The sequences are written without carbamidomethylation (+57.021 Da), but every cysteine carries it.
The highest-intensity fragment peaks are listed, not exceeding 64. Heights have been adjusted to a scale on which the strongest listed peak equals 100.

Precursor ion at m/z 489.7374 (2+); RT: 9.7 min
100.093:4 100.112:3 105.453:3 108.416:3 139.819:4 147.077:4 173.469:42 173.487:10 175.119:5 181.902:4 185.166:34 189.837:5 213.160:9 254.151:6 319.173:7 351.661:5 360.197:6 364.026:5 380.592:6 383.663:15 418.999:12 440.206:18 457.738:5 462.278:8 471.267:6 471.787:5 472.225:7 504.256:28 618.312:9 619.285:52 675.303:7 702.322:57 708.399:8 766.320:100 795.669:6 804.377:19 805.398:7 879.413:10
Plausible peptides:
1. VIM[Oxidation]DGQSGR: 99%
Modified residues: oxidation on M3; Formula: C38H67N13O15S; Monoisotopic mass: 977.4600 Da; Precursor error: +0.2 ppm; Explained intensity: 64%; Backbone bonds with an ion: 6 of 8; Taxon: Schizosaccharomyces japonicus; Precursor neutral mass: 977.460 Da; Order taken from the database: G5-Q6, S7-G8
Peaks accounted for: 175.119 = y1; 319.173 = y3; 504.256 = y5; 619.285 = y6; 766.320 = y7; 383.663 = y7^2; 879.413 = y8; 440.206 = y8^2; 213.160 = b2; 360.197 = b3; 702.322 = y7-CH4SO; 185.166 = a2; 457.738 = prec-CH4SO^2

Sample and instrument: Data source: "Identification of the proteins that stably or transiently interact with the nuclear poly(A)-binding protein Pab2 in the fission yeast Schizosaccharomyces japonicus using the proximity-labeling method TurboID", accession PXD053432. Taxon: Schizosaccharomyces japonicus. The sample: material: vegetative cells; genotype: Pab2-TurboID fusion; treatment: bait: Pab2-TurboID proximity labeling; extract: streptavidin enrichment of biotinylated proteins. For digestion, trypsin was used. The instrument was Orbitrap Fusion, and the fragmentation method was HCD.